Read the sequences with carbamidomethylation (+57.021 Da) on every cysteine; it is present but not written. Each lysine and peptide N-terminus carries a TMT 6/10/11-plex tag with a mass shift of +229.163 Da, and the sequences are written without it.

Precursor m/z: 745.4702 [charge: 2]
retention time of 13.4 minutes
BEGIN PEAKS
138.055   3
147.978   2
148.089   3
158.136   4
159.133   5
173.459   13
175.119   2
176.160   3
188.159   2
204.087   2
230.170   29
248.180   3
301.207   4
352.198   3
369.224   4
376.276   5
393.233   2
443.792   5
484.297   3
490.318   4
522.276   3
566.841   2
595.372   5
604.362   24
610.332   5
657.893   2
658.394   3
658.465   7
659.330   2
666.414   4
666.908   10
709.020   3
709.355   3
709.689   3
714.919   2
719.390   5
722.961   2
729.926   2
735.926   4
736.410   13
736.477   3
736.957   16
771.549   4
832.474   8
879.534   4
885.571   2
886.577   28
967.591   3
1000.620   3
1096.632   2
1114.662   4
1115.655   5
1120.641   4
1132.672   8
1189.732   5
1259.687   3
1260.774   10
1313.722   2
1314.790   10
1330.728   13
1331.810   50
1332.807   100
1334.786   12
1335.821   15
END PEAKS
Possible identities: {"AKLDNNK": 0.99}
Bonds covered: 6 of 6
Species: Homo sapiens
Assignments:
BEGIN PEAKS
138.055   3 <unknown>
147.978   2 <unknown>
148.089   3 <unknown>
158.136   4 <unknown>
159.133   5 <unknown>
173.459   13 <unknown>
175.119   2 <unknown>
176.160   3 <unknown>
188.159   2 <unknown>
204.087   2 <unknown>
230.170   29 <cleaved tag>
248.180   3 <unknown>
301.207   4 <b_1>
352.198   3 <unknown>
369.224   4 <unknown>
376.276   5 <y_1>
393.233   2 <unknown>
443.792   5 <b_4^2>
484.297   3 <unknown>
490.318   4 <y_2>
522.276   3 <unknown>
566.841   2 <unknown>
595.372   5 <y_6^2>
604.362   24 <y_3>
610.332   5 <unknown>
657.893   2 <unknown>
658.394   3 <unknown>
658.465   7 <b_2>
659.330   2 <unknown>
666.414   4 <unknown>
666.908   10 <unknown>
709.020   3 <unknown>
709.355   3 <unknown>
709.689   3 <unknown>
714.919   2 <unknown>
719.390   5 <y_4>
722.961   2 <unknown>
729.926   2 <unknown>
735.926   4 <unknown>
736.410   13 <unknown>
736.477   3 <unknown>
736.957   16 <prec-17^2>
771.549   4 <b_3>
832.474   8 <y_5>
879.534   4 <unknown>
885.571   2 <unknown>
886.577   28 <b_4>
967.591   3 <unknown>
1000.620   3 <b_5>
1096.632   2 <unknown>
1114.662   4 <b_6>
1115.655   5 <unknown>
1120.641   4 <unknown>
1132.672   8 <unknown>
1189.732   5 <y_6>
1259.687   3 <unknown>
1260.774   10 <unknown>
1313.722   2 <unknown>
1314.790   10 <unknown>
1330.728   13 <unknown>
1331.810   50 <unknown>
1332.807   100 <unknown>
1334.786   12 <unknown>
1335.821   15 <unknown>
END PEAKS
Looks chimeric with: YEKPGSPPR (2+), giving y_1 (175.119), y_3 (369.224), b_2 (522.276), y_6 (610.332), b_3 (879.534), y_7 (967.591), y_8 (1096.632), b_6 (1120.641)

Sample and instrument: Origin (species): Homo sapiens. Conditions of this sample: material: sperm from semen; clinical group: normal. Proteins were digested with trypsin. Fragmentation was carried out by HCD, with Orbitrap Fusion as the instrument.